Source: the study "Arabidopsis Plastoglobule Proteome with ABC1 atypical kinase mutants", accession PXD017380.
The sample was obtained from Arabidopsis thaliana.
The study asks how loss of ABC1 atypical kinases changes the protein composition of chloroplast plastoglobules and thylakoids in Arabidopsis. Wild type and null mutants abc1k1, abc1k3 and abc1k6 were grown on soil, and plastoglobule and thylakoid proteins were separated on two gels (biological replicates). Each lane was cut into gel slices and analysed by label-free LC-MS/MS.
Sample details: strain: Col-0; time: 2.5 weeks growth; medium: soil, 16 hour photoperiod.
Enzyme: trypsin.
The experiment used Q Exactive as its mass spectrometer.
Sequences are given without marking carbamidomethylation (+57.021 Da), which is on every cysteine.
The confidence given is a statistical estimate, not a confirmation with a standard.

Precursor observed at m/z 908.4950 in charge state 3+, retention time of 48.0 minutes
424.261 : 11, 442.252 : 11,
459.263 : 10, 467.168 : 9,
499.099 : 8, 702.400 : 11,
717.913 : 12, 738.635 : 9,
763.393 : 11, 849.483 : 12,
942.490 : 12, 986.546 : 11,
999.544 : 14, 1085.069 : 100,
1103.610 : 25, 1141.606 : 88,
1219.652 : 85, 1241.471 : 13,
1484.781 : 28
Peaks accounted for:
1085.069 → y22 2+
1141.606 → y23 2+
1219.652 → y25 2+
1103.610 → y11
942.490 → y19 2+
424.261 → b5-H2O
763.393 → y7
ID: TAIGVLGDLADTLGSHVGGLIQQSVSSK (60%)
Precursor neutral mass: 2722.463 Da